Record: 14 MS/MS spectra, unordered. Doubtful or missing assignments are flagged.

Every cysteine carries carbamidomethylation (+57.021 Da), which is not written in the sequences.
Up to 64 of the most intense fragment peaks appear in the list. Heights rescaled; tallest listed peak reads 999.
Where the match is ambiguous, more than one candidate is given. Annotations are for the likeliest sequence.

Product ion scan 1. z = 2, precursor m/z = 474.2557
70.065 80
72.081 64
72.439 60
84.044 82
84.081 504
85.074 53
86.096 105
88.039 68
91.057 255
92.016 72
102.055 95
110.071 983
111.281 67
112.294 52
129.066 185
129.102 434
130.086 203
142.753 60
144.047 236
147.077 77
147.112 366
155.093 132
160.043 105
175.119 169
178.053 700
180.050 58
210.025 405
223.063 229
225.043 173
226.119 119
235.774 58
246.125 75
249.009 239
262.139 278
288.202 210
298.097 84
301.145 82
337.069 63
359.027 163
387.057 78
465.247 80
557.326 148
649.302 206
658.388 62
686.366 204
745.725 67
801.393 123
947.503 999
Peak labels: 147.112 -> y1 +K, 262.139 -> y2 +D, 557.326 -> b5, 686.366 -> b6 +E, 801.393 -> b7 +D, 129.102 -> y1-H2O, 130.086 -> y1-NH3, 465.247 -> prec-H2O++, 947.503 -> prec, 84.044 -> Imm-E-H2O, 84.081 -> Imm-K-NH3, 86.096 -> Imm-L/I, 88.039 -> Imm-D, 102.055 -> Imm-E
Assignment: SILDKEDK
ID confidence: speculative, 30%
Precursor neutral mass: 946.497 Da

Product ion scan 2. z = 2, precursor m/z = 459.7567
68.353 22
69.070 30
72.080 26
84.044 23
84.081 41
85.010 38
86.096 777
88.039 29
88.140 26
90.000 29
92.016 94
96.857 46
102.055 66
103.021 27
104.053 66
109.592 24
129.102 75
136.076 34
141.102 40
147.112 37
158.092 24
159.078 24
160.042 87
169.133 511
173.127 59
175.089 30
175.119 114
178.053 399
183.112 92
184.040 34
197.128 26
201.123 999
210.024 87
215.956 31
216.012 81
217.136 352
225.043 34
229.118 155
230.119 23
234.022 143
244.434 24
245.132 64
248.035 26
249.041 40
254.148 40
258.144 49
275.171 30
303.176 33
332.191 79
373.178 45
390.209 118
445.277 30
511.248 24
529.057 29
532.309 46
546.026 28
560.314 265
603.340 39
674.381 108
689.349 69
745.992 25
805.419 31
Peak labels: 147.112 -> y1 +K, 275.171 -> y2 +Q, 332.191 -> y3 +G, 445.277 -> y4 +L, 532.309 -> y5 +S, 603.340 -> y6 +A, 674.381 -> y7 +A, 805.419 -> y8 +M, 245.132 -> b2 +IM, 129.102 -> y1-H2O, 258.144 -> y2-NH3, 217.136 -> a2, 84.044 -> Imm-Q-NH3, 84.081 -> Imm-K-NH3, 86.096 -> Imm-L/I, 104.053 -> Imm-M
Assignment: IMAASLGQK
ID confidence: firm, 98%
Mass error: -1.7 ppm; Precursor neutral mass: 917.499 Da

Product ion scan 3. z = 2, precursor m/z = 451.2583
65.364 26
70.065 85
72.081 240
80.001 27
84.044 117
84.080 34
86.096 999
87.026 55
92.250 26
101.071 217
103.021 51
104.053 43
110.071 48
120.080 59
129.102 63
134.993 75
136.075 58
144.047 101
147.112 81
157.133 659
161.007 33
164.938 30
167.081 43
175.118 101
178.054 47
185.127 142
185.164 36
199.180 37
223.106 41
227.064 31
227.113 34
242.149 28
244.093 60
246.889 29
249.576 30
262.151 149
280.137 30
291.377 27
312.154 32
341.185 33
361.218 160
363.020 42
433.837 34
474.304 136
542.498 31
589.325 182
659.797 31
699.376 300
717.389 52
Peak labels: 175.118 -> y1 +R, 262.151 -> y2 +S, 361.218 -> y3 +V, 474.304 -> y4 +I, 589.325 -> y5 +D, 717.389 -> y6 +Q, 185.127 -> b2 +AL, 699.376 -> y6-H2O, 157.133 -> a2, 242.149 -> internal LQ, 244.093 -> internal QD, 72.081 -> Imm-V, 84.044 -> Imm-Q-NH3, 86.096 -> Imm-L/I, 101.071 -> Imm-Q
Assignment: ALQDIVSR
ID confidence: firm, 99%
Mass error: -0.9 ppm; Precursor neutral mass: 900.502 Da

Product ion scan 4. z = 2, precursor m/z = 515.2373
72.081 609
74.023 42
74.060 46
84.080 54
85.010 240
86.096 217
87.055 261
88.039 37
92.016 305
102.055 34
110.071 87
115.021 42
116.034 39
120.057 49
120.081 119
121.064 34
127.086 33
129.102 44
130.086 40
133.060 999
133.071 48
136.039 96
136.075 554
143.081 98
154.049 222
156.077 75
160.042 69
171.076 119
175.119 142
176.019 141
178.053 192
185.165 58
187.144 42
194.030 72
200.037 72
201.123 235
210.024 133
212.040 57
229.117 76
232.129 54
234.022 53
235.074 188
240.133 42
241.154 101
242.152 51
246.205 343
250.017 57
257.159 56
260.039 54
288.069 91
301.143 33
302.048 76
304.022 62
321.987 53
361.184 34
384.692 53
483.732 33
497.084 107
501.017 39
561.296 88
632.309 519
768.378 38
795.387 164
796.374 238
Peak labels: 175.119 -> y1 +R, 361.184 -> y3 +GE, 561.296 -> y5 +SL, 795.387 -> y7 +YA, 235.074 -> b2 +SM[Oxidation], 171.076 -> b2-CH4SO, 86.096 -> Imm-L/I, 102.055 -> Imm-E, 136.075 -> Imm-Y
Assignment: SM[Oxidation]YASLGER
ID confidence: speculative, 25%
Precursor neutral mass: 1028.460 Da

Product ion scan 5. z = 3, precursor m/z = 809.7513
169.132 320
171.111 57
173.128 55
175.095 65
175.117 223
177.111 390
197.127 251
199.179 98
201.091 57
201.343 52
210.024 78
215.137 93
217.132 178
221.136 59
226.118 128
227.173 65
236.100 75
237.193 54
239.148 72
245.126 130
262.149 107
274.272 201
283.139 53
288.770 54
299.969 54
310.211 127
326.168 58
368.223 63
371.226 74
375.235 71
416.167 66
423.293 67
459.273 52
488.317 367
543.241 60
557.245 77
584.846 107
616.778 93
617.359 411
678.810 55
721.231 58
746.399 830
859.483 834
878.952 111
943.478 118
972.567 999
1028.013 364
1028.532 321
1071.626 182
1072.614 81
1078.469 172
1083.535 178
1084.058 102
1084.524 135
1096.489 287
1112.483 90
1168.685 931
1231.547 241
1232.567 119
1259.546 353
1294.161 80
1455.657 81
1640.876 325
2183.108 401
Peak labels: 175.117 -> y1 +R, 262.149 -> y2 +S, 375.235 -> y3 +L, 488.317 -> y4 +L, 617.359 -> y5 +E, 746.399 -> y6 +E, 859.483 -> y7 +I, 972.567 -> y8 +L, 1071.626 -> y9 +V, 1168.685 -> y10 +P, 584.846 -> y10++, 2183.108 -> y19, 245.126 -> b2 +FP, 1096.489 -> b10, 1259.546 -> b11 +Y, 1455.657 -> b13 +PV, 1083.535 -> y19-NH3++, 1078.469 -> b10-H2O, 217.132 -> a2, 1231.547 -> a11, 169.132 -> internal PV-CO, 171.111 -> internal GL, 197.127 -> internal PV, 199.179 -> internal LI-CO, 226.118 -> internal PQ, 227.173 -> internal LI, 283.139 -> internal PQG, 310.211 -> internal PVL, 423.293 -> internal PVLI
Assignment: FPQGLEDVSTYPVLIEELLSR and a sodium ion in place of a proton (+21.982 Da), position not fixed by the fragments
ID confidence: good, 90%
Precursor neutral mass: 2426.232 Da

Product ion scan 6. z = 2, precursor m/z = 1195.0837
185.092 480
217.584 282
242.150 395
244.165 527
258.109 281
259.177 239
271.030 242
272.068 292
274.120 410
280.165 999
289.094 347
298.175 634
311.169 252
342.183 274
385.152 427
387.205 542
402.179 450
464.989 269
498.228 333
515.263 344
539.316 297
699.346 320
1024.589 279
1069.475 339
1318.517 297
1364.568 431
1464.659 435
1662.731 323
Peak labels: 185.092 -> b2 +PS, 298.175 -> b3 +I, 539.316 -> b6 +AAV, 280.165 -> b3-H2O, 242.150 -> internal AAV
Assignment: PSIAAVVGSM[Oxidation]DAHPNRYCATVR picked at isotope +1
ID confidence: speculative, 35%
Precursor neutral mass: 2388.153 Da (M+1 peak)

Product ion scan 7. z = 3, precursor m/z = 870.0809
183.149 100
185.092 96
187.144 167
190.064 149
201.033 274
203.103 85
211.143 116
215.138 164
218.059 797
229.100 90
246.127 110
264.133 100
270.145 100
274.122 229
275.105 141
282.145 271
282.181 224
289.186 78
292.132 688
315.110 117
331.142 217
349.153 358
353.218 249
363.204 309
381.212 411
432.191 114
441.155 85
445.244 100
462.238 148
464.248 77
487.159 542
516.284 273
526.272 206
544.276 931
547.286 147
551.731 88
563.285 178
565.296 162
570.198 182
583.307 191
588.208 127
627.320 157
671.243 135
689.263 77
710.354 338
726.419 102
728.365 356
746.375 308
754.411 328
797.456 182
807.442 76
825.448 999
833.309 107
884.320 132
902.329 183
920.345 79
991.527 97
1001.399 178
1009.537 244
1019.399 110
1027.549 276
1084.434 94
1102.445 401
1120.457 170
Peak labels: 292.132 -> y2 +CL, 349.153 -> y3 +G, 462.238 -> y4 +L, 563.285 -> y5 +T, 203.103 -> b2 +TT, 583.307 -> b6, 746.375 -> b7 +Y, 1027.549 -> b10 +PLA, 274.122 -> y2-H2O, 331.142 -> y3-H2O, 185.092 -> b2-H2O, 282.145 -> b3-H2O, 565.296 -> b6-H2O, 728.365 -> b7-H2O, 1009.537 -> b10-H2O, 282.181 -> internal PLA, 315.110 -> internal PGC, 381.212 -> internal PPSV, 432.191 -> internal TLGC, 445.244 -> internal YPLA, 487.159 -> internal PGCGD, 544.276 -> internal PPSVY, 588.208 -> internal PGCGDT
Assignment: TTPPSVYPLAPGCGDTTGSSVTLGCL
ID confidence: good, 90%
Mass error: +0.5 ppm; Precursor neutral mass: 2607.221 Da

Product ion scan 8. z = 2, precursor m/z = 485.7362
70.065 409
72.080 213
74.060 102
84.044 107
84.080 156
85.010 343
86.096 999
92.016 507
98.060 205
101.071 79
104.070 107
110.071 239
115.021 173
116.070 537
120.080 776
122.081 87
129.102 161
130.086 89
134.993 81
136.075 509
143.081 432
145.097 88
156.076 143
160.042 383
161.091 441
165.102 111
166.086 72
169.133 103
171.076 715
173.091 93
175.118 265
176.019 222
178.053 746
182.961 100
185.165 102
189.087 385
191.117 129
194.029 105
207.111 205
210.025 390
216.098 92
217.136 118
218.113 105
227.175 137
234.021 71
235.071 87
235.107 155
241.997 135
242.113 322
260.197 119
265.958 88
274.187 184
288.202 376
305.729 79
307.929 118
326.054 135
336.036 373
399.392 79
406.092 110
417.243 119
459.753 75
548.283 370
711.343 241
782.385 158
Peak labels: 175.118 -> y1 +R, 288.202 -> y2 +L, 417.243 -> y3 +E, 548.283 -> y4 +M, 711.343 -> y5 +Y, 782.385 -> y6 +A, 189.087 -> b2 +ST, 171.076 -> b2-H2O, 242.113 -> b3-H2O, 161.091 -> a2, 74.060 -> Imm-T, 84.044 -> Imm-E-H2O, 86.096 -> Imm-L/I, 136.075 -> Imm-Y
Assignment: STAYMELR
ID confidence: firm, 99%
Mass error: -1.2 ppm; Precursor neutral mass: 969.458 Da

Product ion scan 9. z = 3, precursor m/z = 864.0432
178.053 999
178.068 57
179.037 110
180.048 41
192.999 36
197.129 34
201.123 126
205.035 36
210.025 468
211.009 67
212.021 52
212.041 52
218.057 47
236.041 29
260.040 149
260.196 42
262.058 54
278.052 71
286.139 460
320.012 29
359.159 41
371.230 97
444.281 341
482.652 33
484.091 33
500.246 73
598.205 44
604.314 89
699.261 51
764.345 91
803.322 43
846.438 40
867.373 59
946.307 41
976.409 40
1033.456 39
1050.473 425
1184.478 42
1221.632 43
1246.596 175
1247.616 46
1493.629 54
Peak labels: 260.196 -> y2 +LK, 444.281 -> y4 +PS, 604.314 -> y5 +C, 764.345 -> y6 +C, 1050.473 -> y9 +GQT, 1246.596 -> y11 +PV, 1493.629 -> y13 +SC, 286.139 -> b3 +IGD, 1184.478 -> b11, 976.409 -> y8-NH3, 1033.456 -> y9-NH3
Assignment: IGDIGCDQHTSCPVGQTCCPSLK
ID confidence: good, 90%
Mass error: -0.1 ppm; Precursor neutral mass: 2589.108 Da

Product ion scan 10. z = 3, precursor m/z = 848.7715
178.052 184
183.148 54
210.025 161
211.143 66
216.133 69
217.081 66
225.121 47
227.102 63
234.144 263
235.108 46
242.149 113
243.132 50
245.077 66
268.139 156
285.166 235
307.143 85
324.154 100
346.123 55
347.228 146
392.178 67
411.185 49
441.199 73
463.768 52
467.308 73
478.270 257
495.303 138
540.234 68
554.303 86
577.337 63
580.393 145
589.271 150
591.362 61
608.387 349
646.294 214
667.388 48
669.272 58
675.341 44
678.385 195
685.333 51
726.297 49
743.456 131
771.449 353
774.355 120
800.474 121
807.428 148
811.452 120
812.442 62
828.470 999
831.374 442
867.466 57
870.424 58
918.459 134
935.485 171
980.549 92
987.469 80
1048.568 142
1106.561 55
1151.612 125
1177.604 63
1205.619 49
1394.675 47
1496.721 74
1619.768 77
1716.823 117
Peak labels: 234.144 -> y2 +SK, 347.228 -> y3 +I, 478.270 -> y4 +M, 577.337 -> y5 +V, 678.385 -> y6 +T, 807.428 -> y7 +E, 935.485 -> y8 +Q, 1048.568 -> y9 +L, 1177.604 -> y10 +E, 1619.768 -> y14, 1716.823 -> y15 +P, 285.166 -> b2 +QR, 495.303 -> b4 +PI, 608.387 -> b5 +I, 771.449 -> b6 +Y, 828.470 -> b7 +G, 1151.612 -> b10 +PPE, 1496.721 -> b13 +SEE, 216.133 -> y2-H2O, 918.459 -> y8-NH3, 268.139 -> b2-NH3, 591.362 -> b5-NH3, 811.452 -> b7-NH3, 675.341 -> b12-H2O++, 467.308 -> a4, 580.393 -> a5, 743.456 -> a6, 800.474 -> a7, 183.148 -> internal PI-CO, 211.143 -> internal PI, 217.081 -> internal ES, 225.121 -> internal EL-H2O, 227.102 -> internal PE, 242.149 -> internal LQ, 243.132 -> internal EL, 324.154 -> internal PPE, 346.123 -> internal ESE, 411.185 -> internal PPES, 669.272 -> internal PPESEE
Assignment: QRPIIYGPPESEELQETVMISK
ID confidence: firm, 99%
Mass error: -0.6 ppm; Precursor neutral mass: 2543.293 Da

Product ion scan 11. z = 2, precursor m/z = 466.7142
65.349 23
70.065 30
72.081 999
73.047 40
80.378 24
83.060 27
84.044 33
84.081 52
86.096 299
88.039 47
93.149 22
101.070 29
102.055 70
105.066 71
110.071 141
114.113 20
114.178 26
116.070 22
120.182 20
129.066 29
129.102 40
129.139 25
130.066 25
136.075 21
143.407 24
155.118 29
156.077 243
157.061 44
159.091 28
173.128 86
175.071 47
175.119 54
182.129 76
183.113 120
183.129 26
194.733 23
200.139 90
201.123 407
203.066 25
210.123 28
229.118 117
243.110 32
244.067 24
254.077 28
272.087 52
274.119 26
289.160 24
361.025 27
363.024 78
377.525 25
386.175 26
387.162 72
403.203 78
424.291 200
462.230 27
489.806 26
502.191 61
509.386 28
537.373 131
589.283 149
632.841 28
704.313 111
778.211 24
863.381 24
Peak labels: 175.119 -> y1 +R, 289.160 -> y2 +N, 403.203 -> y3 +N, 589.283 -> y4 +W, 704.313 -> y5 +D, 229.118 -> b2 +VE, 386.175 -> y3-NH3, 201.123 -> a2, 72.081 -> Imm-V, 84.044 -> Imm-E-H2O, 88.039 -> Imm-D, 102.055 -> Imm-E, 159.091 -> Imm-W
Assignment: VEDWNNR
ID confidence: fair, 80%
Precursor neutral mass: 931.414 Da

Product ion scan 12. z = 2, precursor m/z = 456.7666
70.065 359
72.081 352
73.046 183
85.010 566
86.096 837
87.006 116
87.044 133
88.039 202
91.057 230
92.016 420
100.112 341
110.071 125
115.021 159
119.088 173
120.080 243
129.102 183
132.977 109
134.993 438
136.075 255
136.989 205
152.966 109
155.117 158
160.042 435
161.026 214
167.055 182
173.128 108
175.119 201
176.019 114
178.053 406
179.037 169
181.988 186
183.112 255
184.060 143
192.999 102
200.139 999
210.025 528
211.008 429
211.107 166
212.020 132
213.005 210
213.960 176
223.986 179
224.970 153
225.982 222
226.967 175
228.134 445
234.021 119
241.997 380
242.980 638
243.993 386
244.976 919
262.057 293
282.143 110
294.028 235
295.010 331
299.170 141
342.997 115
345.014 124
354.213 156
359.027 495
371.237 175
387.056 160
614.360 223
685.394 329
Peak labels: 175.119 -> y1 +R, 371.237 -> y3 +PV, 614.360 -> y6 +SGV, 685.394 -> y7 +A, 228.134 -> b2 +NL, 299.170 -> b3 +A, 354.213 -> y3-NH3, 211.107 -> b2-NH3, 282.143 -> b3-NH3, 200.139 -> a2, 70.065 -> Imm-P, 72.081 -> Imm-V, 86.096 -> Imm-L/I
Assignment: NLASGVPVR
ID confidence: speculative, 35%
Precursor neutral mass: 911.519 Da

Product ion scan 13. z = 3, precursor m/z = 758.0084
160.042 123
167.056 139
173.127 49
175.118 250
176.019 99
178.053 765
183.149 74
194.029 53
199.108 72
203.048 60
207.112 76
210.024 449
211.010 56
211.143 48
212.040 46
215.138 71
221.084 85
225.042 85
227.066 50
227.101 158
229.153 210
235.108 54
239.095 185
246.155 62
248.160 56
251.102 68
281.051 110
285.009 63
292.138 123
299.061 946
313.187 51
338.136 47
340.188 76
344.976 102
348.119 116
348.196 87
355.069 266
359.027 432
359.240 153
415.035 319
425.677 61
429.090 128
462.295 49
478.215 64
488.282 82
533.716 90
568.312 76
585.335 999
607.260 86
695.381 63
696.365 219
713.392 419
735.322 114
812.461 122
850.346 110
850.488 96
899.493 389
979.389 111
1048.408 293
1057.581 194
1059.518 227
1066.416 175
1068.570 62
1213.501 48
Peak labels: 175.118 -> y1 +R, 246.155 -> y2 +A, 359.240 -> y3 +L, 488.282 -> y4 +E, 585.335 -> y5 +P, 713.392 -> y6 +Q, 812.461 -> y7 +V, 899.493 -> y8 +S, 1059.518 -> y9 +C, 292.138 -> b3 +PGH, 478.215 -> b4 +W, 607.260 -> b5 +E, 735.322 -> b6 +Q, 850.346 -> b7 +D, 425.677 -> b7++, 979.389 -> b8 +E, 1066.416 -> b9 +S, 533.716 -> b9++, 568.312 -> y5-NH3, 695.381 -> y6-H2O, 696.365 -> y6-NH3, 348.196 -> y6-H2O++, 1048.408 -> b9-H2O, 199.108 -> internal PE-CO, 207.112 -> internal SF-CO, 227.101 -> internal PE, 235.108 -> internal SF, 340.188 -> internal PEL
Assignment: PGHWEQDESFCSVQPELAR
ID confidence: firm, 99%
Mass error: +0.8 ppm; Precursor neutral mass: 2271.003 Da

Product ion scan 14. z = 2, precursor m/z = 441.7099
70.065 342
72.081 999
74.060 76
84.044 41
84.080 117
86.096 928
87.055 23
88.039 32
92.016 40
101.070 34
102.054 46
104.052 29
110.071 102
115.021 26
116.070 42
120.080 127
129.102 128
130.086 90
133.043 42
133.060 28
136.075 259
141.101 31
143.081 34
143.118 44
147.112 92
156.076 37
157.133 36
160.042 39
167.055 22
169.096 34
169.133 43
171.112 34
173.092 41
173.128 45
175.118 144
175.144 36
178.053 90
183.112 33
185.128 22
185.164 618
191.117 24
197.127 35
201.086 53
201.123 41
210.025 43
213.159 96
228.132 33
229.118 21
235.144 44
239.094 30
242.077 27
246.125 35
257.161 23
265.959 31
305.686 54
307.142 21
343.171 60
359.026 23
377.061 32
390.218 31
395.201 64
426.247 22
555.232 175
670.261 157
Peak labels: 175.118 -> y1 +R, 395.201 -> y3 +GY, 555.232 -> y4 +C, 670.261 -> y5 +D, 213.159 -> b2 +VL, 185.164 -> a2, 201.123 -> internal LD-CO, 229.118 -> internal LD, 72.081 -> Imm-V, 86.096 -> Imm-L/I, 88.039 -> Imm-D, 133.043 -> Imm-C(cam), 136.075 -> Imm-Y
Assignment: VLDCGYR
ID confidence: tentative, 45%
Precursor neutral mass: 881.405 Da

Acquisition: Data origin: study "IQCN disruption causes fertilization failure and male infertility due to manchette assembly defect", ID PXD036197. Sample source (organism): Mus musculus. Peptides were generated by digestion with trypsin. MS/MS acquired on Q Exactive HF. Note that fragments of known charge are reported as if singly charged.